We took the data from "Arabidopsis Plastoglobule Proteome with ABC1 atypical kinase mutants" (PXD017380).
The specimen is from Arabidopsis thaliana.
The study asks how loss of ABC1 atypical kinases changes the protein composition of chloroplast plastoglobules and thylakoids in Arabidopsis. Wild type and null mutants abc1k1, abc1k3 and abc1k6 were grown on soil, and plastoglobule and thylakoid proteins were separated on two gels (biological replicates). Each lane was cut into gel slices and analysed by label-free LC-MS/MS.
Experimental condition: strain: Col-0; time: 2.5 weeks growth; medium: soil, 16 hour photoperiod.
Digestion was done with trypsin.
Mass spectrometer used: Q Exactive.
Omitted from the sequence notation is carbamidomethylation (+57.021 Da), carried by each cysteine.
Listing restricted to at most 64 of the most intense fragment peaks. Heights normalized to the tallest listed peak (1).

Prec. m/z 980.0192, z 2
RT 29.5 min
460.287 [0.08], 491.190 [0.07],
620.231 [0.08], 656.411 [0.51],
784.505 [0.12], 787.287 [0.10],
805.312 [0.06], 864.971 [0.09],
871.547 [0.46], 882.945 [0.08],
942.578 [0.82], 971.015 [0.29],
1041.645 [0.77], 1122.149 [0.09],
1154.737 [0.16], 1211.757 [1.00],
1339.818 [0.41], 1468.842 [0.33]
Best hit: ETMEEQGLVASKPVAITR (very high)
Molecular formula: C83H143N23O29S
Cleavages seen: 11 of 17
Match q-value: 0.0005
Neutral mass: 1958.024 Da
Peaks accounted for:
460.287 [0.08] y4, 491.190 [0.07] b4,
620.231 [0.08] b5, 656.411 [0.51] y6,
784.505 [0.12] y7, 787.287 [0.10] b7-H2O,
805.312 [0.06] b7, 864.971 [0.09] y16(2+),
871.547 [0.46] y8, 882.945 [0.08] unknown,
942.578 [0.82] y9, 971.015 [0.29] parent-H2O(2+),
1041.645 [0.77] y10, 1122.149 [0.09] unknown,
1154.737 [0.16] y11, 1211.757 [1.00] y12,
1339.818 [0.41] y13, 1468.842 [0.33] y14